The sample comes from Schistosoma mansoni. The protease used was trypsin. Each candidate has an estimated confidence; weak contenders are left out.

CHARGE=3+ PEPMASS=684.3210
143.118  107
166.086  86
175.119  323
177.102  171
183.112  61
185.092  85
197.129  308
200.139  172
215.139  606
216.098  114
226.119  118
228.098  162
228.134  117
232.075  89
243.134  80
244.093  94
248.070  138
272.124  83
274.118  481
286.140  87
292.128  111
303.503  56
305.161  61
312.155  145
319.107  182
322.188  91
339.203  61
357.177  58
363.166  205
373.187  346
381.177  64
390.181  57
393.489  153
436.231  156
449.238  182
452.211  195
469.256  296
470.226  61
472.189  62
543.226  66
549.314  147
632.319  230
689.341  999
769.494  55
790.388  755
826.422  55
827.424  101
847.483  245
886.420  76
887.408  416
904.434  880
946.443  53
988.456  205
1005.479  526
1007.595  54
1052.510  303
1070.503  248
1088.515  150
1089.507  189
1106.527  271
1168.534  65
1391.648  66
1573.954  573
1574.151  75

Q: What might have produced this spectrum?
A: ELSC(cam)AVDGLTTNTGYFFR - secure

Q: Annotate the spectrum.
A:
175.12,y1
215.14,a2
216.10,internal TN
232.08,internal C(cam)A
243.13,b2
248.07,internal SC(cam)
272.12,internal VDG
286.14,internal AVD
305.16,y2-NH3
312.16,b3-H2O
319.11,internal SC(cam)A
322.19,y2
469.26,y3
472.19,b4-H2O
543.23,b5-H2O
632.32,y4
689.34,y5
790.39,y6
886.42,y7-H2O
887.41,y7-NH3
904.43,y7
988.46,y8-NH3
1005.48,y8
1088.52,y9-H2O
1089.51,y9-NH3
1106.53,y9
1391.65,y12

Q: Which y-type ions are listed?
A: y1, y2, y3, y4, y5, y6, y7, y8, y9 and y12.

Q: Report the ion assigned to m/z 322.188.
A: What appears at m/z 322.188 is y2, namely the last 2 residues (FR), charge 1+.

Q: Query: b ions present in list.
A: b2.

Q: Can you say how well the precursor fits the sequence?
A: m/z calculated: 684.3228. Resulting error: -2.6 ppm.